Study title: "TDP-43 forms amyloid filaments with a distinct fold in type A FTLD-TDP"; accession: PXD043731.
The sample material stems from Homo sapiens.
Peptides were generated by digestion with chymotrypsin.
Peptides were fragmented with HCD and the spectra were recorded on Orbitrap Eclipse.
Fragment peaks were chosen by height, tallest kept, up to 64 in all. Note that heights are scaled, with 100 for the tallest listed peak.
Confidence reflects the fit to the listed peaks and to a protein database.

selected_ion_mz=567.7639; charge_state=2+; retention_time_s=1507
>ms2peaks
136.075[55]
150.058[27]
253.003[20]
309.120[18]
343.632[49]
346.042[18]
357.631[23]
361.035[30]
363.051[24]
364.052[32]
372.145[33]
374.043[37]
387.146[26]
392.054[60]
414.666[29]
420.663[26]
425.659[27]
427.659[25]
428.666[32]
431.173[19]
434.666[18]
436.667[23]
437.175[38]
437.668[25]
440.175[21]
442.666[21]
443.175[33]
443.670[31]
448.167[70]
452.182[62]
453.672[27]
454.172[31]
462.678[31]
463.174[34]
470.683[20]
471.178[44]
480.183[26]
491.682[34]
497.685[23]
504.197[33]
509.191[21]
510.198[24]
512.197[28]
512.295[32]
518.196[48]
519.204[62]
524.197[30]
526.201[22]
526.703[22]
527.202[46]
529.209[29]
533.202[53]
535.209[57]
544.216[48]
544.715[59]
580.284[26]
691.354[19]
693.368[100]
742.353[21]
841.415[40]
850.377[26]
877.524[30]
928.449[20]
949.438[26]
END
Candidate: NAVDRDAVSGM
Match confidence: 90%
PTMs: none | Formula: C44H75N15O18S | Calculated mass: 1133.5135 Da | Precursor error: -0.2 ppm | Intensity explained: 7% | Backbone bonds with an ion: 6 of 10 | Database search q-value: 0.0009 | Precursor neutral mass: 1133.513 Da | Specificity: one end was not made by the enzyme | Order not fixed by the main ion series: N1-A2, D4-A7
Identified fragments: 150.058 [y(1)]; 742.353 [b(7)]; 841.415 [b(8)]; 850.377 [y(8)]; 928.449 [b(9)]; 949.438 [y(9)]